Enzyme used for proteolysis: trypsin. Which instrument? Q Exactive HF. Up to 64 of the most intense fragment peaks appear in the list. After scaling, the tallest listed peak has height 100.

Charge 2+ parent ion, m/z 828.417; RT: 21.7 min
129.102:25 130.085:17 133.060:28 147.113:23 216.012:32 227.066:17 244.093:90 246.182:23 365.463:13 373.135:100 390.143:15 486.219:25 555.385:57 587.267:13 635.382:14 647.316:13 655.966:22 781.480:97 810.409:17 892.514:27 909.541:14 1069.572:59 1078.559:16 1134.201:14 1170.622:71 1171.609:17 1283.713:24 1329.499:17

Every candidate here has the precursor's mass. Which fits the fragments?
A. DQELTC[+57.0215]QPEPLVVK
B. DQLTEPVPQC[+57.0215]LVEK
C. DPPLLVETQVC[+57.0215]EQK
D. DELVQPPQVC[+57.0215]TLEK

A, sequence DQELTC[+57.0215]QPEPLVVK.

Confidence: very strong
Assigned peaks: 373.135: b3+, 781.480: y7+, 244.093: b2+, 1170.622: y10+, 1069.572: y9+, 555.385: y5+, 892.514: y8-NH3+, 129.102: y1-H2O+, 486.219: b4+, 1283.713: y11+, 246.182: y2+, 147.113: y1+, 227.066: b2-NH3+, 130.085: y1-NH3+, 390.143: internal-TC[+57.0215]Q, 909.541: y8+, 587.267: b5+